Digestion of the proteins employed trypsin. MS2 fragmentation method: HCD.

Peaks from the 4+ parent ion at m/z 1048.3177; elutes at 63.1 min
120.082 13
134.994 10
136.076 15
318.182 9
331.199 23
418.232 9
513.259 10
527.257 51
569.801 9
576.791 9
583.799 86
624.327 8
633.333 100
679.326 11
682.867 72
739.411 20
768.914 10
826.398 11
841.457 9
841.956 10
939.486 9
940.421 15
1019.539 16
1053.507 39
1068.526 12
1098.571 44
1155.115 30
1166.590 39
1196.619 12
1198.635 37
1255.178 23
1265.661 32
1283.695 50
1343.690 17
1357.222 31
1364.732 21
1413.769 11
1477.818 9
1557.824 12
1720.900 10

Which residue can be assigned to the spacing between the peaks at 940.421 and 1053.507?
A residue mass of 113.084, that of leucine or isoleucine (L/I), matches the observed gap of 113.086.

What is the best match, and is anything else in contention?
  EAGRDFTYLIVVLFGISITGGLFYTIFKELFSSSSPSK | 99%

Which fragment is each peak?
| m/z | ion |
|---|---|
| 331.199 | y3 |
| 418.232 | y4 |
| 679.326 | y7 |
| 826.398 | y8 |
| 939.486 | y9 |
| 1068.526 | y10 |
| 1196.619 | y11 |
| 1343.690 | y12 |
| 1557.824 | y14 |
| 1720.900 | y15 |
| 1019.539 | y18++ |
| 1098.571 | y20++ |
| 1155.115 | y21++ |
| 1198.635 | y22++ |
| 1255.178 | y23++ |
| 1283.695 | y24++ |
| 1357.222 | y25++ |
| 1413.769 | y26++ |
| 940.421 | b8 |
| 1053.507 | b9 |
| 527.257 | b9++ |
| 1166.590 | b10 |
| 583.799 | b10++ |
| 1265.661 | b11 |
| 633.333 | b11++ |
| 1364.732 | b12 |
| 682.867 | b12++ |
| 1477.818 | b13 |
| 739.411 | b13++ |
| 841.457 | b15++ |
| 624.327 | b11-H2O++ |
| 318.182 | int. LFG |
| 120.082 | imm(F) |
| 136.076 | imm(Y) |
| 841.956 | b15++ M+1 |

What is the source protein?
Mitochondrial import inner membrane translocase subunit Tim21 (TIMM21, Q9BVV7), residues 103 to 140.

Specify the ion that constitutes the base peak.
The peak at m/z 633.333 is assigned to b11++, which represents the first 11 residues (EAGRDFTYLIV), charge 2+.